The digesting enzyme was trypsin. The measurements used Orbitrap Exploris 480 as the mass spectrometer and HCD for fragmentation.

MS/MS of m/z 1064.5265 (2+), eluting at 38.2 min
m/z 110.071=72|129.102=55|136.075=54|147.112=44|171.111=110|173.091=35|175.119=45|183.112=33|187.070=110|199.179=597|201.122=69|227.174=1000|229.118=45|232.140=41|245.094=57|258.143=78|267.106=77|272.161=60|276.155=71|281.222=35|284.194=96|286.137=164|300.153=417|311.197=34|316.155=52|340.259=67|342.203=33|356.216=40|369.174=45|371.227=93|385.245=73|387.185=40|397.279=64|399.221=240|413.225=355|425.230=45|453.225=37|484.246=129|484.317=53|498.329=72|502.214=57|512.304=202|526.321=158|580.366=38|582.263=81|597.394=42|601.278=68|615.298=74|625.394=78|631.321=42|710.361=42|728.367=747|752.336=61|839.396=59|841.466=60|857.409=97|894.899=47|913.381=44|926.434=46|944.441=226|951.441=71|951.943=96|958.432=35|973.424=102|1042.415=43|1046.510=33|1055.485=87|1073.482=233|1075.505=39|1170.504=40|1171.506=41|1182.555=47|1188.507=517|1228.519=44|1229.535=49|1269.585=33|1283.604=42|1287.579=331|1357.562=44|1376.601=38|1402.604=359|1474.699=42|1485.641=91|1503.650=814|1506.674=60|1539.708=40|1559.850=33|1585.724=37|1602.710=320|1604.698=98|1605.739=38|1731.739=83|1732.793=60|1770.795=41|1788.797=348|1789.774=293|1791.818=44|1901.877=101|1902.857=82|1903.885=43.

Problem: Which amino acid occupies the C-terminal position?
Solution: Lysine (K)

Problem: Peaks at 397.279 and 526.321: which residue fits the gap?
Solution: Delta = 129.042; match: glutamate (E) (residue mass 129.043).

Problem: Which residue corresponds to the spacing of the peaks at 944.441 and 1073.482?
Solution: Between the peaks lies a gap of 129.041, matching glutamate (E), for which the residue mass is 129.043.

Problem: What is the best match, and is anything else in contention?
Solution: ILIGEVTN[+0.9840]VDESEPFAHEK
Est. probability: 99%

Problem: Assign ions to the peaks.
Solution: 147.112 = y1; 276.155 = y2; 484.246 = y4; 631.321 = y5; 728.367 = y6; 857.409 = y7; 944.441 = y8; 1073.482 = y9; 1188.507 = y10; 1287.579 = y11; 1402.604 = y12; 1503.650 = y13; 752.336 = y13^2+; 1602.710 = y14; 1731.739 = y15; 1788.797 = y16; 894.899 = y16^2+; 1901.877 = y17; 951.441 = y17^2+; 227.174 = b2; 340.259 = b3; 397.279 = b4; 526.321 = b5; 625.394 = b6; 841.466 = b8; 129.102 = y1-H2O; 258.143 = y2-H2O; 710.361 = y6-H2O; 839.396 = y7-H2O; 926.434 = y8-H2O; 1055.485 = y9-H2O; 1170.504 = y10-H2O; 1171.506 = y10-NH3; 1269.585 = y11-H2O; 1485.641 = y13-H2O; 1770.795 = y16-H2O; 199.179 = a2; 498.329 = a5; 597.394 = a6; 171.111 = int(IG); 183.112 = int(VT-H2O); 187.070 = int(GE); 201.122 = int(VT); 229.118 = int(EV); 267.106 = int(HE); 284.194 = int(LIG); 286.137 = int(GEV); 300.153 = int(IGE); 387.185 = int(GEVT); 399.221 = int(IGEV); 453.225 = int(PFAH); 582.263 = int(PFAHE); 110.071 = imm H; 951.943 = y17^2+ isotope

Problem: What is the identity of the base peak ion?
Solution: Peak at m/z 227.174, assigned b2: the first 2 residues (IL), charge 1+.

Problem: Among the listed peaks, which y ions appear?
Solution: y1, y2, y4, y5, y6, y7, y8, y9, y10, y11, y12, y13, y14, y15, y16 and y17.

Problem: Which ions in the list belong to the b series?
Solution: b2, b3, b4, b5, b6 and b8.

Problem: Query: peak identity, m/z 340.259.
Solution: Ion b3 is the peak at m/z 340.259: the first 3 residues (ILI), charge 1+.